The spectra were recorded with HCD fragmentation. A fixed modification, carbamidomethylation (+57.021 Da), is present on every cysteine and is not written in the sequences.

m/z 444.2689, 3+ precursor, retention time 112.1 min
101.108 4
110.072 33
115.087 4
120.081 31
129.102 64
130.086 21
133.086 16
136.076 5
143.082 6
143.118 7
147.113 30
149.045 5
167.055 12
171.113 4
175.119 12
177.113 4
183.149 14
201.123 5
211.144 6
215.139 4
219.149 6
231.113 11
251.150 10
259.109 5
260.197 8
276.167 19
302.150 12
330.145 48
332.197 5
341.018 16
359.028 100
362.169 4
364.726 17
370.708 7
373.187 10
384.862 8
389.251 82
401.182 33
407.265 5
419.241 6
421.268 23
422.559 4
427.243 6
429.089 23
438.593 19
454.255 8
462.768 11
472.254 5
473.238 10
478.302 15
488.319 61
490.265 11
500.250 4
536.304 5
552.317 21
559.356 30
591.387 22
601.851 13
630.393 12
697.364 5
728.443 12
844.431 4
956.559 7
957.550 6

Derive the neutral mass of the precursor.
From (m/z − 1.00728) × 3 we get 1329.785 Da.

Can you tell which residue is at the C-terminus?
K, that is, lysine.

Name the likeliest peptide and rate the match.
KVFDIHLAFLK [almost certain]

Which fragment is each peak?
101.11 [a1], 110.07 [imm. H], 120.08 [imm. F], 129.10 [y1-H2O], 130.09 [y1-NH3], 147.11 [y1], 211.14 [b2-NH3], 260.20 [y2], 332.20 [internal-LAF], 362.17 [internal-VFD], 364.73 [y6(2+)], 370.71 [b6(2+)], 407.27 [y3], 421.27 [y7(2+)], 438.59 [precursor-NH3(3+)], 454.26 [b8-NH3(2+)], 462.77 [b8(2+)], 472.25 [b4-H2O], 473.24 [b4-NH3], 478.30 [y4], 490.27 [b4], 536.30 [b9(2+)], 552.32 [y9(2+)], 591.39 [y5], 601.85 [y10(2+)], 728.44 [y6], 956.56 [y8]

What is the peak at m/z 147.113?
The peak at m/z 147.113 is assigned to y1, which represents the last residue (K), charge 1+.

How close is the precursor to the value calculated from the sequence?
The deviation from the calculated m/z of 444.2676 is +3.0 ppm.